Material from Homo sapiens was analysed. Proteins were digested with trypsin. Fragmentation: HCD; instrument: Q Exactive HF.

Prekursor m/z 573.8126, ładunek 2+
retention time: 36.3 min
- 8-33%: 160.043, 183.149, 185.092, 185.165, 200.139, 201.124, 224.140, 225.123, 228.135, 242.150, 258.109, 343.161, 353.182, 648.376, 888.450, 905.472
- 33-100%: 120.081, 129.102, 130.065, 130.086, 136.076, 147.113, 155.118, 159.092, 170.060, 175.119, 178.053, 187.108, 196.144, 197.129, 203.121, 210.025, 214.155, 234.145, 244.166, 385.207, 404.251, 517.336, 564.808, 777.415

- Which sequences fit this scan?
  QLQEMLGLSK, 99%

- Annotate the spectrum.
  y1 147.113 | y2 234.145 | y4 404.251 | y5 517.336 | y6 648.376 | y7 777.415 | y8 905.472 | b2 242.150 | y1-H2O 129.102 | y1-NH3 130.086 | y8-NH3 888.450 | b2-H2O 224.140 | b2-NH3 225.123 | b3-NH3 353.182 | a2 214.155 | precursor-H2O++ 564.808